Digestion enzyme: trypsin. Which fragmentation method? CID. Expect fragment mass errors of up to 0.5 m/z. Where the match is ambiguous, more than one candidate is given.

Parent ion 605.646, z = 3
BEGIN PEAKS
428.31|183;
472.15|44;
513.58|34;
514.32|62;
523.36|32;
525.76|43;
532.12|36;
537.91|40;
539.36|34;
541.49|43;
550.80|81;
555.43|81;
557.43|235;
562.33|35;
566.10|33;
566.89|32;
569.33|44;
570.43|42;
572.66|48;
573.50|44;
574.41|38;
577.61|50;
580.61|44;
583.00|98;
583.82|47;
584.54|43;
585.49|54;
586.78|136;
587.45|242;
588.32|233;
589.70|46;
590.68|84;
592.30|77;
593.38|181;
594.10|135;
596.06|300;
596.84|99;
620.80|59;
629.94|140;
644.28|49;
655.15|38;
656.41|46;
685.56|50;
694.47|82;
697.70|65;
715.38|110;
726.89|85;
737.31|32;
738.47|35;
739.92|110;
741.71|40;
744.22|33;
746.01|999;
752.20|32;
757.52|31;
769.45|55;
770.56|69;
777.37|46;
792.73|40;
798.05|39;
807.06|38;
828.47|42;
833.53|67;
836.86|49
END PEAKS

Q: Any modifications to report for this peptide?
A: No, none.

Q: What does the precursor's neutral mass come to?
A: 1813.916 Da, from (m/z − 1.00728) × 3.

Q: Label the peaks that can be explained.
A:
- y4, 428.31
- y11++, 550.80
- y5, 557.43
- y12++, 586.78
- b14++, 629.94
- y6, 656.41
- b15++, 694.47
- b8, 715.38
- y7, 770.56

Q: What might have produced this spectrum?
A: AAADTTLASATANVEPVGR
ID confidence: almost certain, 99%
Next best: none found